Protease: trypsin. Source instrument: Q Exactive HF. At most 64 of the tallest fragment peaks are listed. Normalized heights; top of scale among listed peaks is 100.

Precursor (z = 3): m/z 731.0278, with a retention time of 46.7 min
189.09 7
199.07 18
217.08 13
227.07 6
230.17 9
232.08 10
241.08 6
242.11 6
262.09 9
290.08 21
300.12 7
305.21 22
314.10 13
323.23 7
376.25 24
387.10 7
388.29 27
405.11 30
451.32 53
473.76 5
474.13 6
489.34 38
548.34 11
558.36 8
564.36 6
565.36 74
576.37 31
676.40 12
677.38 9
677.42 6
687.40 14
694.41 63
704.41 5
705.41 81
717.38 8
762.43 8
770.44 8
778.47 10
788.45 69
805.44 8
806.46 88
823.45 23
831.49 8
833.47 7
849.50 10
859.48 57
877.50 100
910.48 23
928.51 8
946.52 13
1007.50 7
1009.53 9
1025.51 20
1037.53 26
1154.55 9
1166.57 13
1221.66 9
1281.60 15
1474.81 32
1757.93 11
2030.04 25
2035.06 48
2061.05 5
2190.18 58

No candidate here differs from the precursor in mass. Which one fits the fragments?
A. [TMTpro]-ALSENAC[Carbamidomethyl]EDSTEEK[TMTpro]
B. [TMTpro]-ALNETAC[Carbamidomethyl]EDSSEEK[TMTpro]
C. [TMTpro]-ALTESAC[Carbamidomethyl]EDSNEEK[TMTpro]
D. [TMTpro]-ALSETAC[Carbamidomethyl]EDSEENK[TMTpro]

D
Looking at matched b and y ions, we get 5 for A, 4 for B, 12 for C and 16 for D.

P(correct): 0.99
Interpreted peaks:
ion	m/z
int. SE-CO	189.09
int. SE-H2O	199.07
int. SE	217.08
int. AC[Carbamidomethyl]	232.08
int. C[Carbamidomethyl]E-CO	262.09
int. C[Carbamidomethyl]E	290.08
tag ion	305.21
b1+	376.25
int. C[Carbamidomethyl]ED-H2O	387.10
int. C[Carbamidomethyl]ED	405.11
y1+	451.32
b2+	489.34
y2-NH3+	548.34
b3-H2O+	558.36
y2+	565.36
b3+	576.37
y3-H2O+	676.40
y3-NH3+	677.38
a4+	677.42
b4-H2O+	687.40
y3+	694.41
b4+	705.41
a5+	778.47
b5-H2O+	788.45
y4-H2O+	805.44
b5+	806.46
y4+	823.45
a6+	849.50
b6-H2O+	859.48
b6+	877.50
y5+	910.48
y6-H2O+	1007.50
a7+	1009.53
y6+	1025.51
b7+	1037.53
y7+	1154.55
b8+	1166.57
b9+	1281.60